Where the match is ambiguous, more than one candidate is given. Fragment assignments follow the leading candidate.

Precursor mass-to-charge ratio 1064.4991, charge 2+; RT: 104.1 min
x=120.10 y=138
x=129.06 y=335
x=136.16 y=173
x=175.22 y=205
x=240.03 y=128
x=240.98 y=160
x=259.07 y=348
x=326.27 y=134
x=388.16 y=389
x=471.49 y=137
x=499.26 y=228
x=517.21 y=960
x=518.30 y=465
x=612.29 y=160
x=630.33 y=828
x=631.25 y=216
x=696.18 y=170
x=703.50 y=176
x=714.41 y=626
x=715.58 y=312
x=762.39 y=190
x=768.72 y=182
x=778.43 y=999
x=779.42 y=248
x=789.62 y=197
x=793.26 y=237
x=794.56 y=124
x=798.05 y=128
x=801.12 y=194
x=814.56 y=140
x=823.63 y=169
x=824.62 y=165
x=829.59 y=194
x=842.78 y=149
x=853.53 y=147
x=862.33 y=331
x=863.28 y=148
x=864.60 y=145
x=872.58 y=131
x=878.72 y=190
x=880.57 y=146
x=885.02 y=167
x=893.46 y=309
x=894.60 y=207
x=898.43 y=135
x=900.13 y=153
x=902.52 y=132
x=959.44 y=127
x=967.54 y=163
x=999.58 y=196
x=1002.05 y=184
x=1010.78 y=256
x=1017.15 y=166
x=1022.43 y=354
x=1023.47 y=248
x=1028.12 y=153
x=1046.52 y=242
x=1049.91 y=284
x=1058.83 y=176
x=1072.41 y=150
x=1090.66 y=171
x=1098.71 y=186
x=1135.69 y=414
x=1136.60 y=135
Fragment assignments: Imm-F = 120.10, Imm-Y = 136.16, y1 = 175.22, b2 = 259.07, b3 = 388.16, b4-18 = 499.26, b4 = 517.21, y4 = 518.30, b5-18 = 612.29, b5 = 630.33, b5 iso1 = 631.25, y6 = 778.43, y6 iso1 = 779.42, b6 = 793.26, b7-18 = 862.33, y7 = 893.46, y7 iso1 = 894.60, y8 = 1022.43, y8 iso1 = 1023.47, y9 = 1135.69, y9 iso1 = 1136.60
Matches: {"[Gln->pyro-Glu]-QFEELYSLLEDPYPM[Oxidation]VR": 0.99}
Formula: C98H142N20O31S | Calculated monoisotopic mass: 2126.9871 Da | Error: -1.6 ppm | From protein: Condensin-2 complex subunit G2 (NCAPG2, Q86XI2) | Location: 377-393 | Neutral mass: 2126.984 Da

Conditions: Source species: Homo sapiens. Experimental condition: extract: on-bead tryptic digest of immunoprecipitate; method: Orbitrap Fusion. Protease for the digest: trypsin. Fragmentation type: HCD. Expect fragment mass errors of up to 0.5 m/z.